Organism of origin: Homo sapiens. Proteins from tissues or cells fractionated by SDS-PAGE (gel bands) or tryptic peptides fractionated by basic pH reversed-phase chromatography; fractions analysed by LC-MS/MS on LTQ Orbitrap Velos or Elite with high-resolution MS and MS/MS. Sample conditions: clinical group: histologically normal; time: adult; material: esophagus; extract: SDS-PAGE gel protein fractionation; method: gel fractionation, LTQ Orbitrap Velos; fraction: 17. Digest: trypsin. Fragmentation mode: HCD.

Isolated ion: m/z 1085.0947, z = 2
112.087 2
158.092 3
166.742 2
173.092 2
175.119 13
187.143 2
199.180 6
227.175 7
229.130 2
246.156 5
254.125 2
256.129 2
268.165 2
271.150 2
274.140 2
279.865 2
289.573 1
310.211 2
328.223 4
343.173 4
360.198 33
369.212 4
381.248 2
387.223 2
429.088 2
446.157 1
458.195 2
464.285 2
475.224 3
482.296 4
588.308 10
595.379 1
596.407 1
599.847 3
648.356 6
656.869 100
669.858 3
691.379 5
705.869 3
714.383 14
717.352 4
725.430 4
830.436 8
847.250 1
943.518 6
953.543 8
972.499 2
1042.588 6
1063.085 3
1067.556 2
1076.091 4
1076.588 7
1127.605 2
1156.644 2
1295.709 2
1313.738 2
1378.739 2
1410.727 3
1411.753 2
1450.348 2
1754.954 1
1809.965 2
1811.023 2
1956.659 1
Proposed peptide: ILTATIEN(deam)NRVILEIDNAR [secure, 98%]
PTMs: deamidation on N8
Elemental formula: C93H161N27O32
Calculated mass: 2168.1801 Da
Precursor error: -2.4 ppm
Explained intensity: 81%
Organism: Homo sapiens
Order not fixed by the main ion series: A4-E7
Peak labels:
656.869,y11^2
360.198,y3
714.383,y12^2
175.119,y1
588.308,y5
830.436,y7
1076.588,parent-NH3^2
227.175,b2
943.518,y8
1042.588,y9
648.356,y11-NH3^2
199.180,a2
246.156,y2
343.173,y3-NH3
328.223,b3
1076.091,parent-H2O^2
482.296,b5-H2O
717.352,y6
705.869,y12-NH3^2
475.224,y4
158.092,y1-NH3
599.847,y10^2
1410.727,y12-NH3
1295.709,y11-NH3
310.211,b3-H2O
381.248,b4-H2O
271.150,int NR
458.195,y4-NH3
1127.605,b10
229.130,y2-NH3
387.223,int LTAT
112.087,imm(R-NH3)
173.092,int TA
256.129,int TAT-H2O
274.140,int TAT
595.379,b6-H2O